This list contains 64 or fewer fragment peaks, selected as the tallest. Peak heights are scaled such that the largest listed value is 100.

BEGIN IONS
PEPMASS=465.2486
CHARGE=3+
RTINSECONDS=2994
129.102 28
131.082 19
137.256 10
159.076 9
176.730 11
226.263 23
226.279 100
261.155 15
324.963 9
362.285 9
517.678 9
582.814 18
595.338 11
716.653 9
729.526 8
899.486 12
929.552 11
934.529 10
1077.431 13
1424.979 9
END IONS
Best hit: ASATEFKGDLLNK
Chance of being right: 0.90
PTMs: none; Chemical formula: C61H100N16O21; Monoisotopic mass: 1392.7249 Da; Share of listed intensity explained: 29%; Bonds covered: 4 of 12; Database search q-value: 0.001; Protein match: Uncharacterized protein (CHLRE_06g264350v5, A8HWZ6); Residues: 48-60; Protein's organism: Chlamydomonas reinhardtii; Precursor neutral mass: 1392.724 Da
Fragment annotation:
* 261.155 = y2
* 131.082 = y2++
* 934.529 = y8
* 582.814 = y10++
* 159.076 = b2
* 129.102 = y1-H2O

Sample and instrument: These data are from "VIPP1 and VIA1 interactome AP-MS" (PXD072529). The study's record names Synechocystis sp. PCC 6803 and Chlamydomonas reinhardtii. Experimental condition: extract: co-immunoprecipitation eluate, in-gel trypsin digest. The digest was prepared with trypsin. Fragmentation by HCD.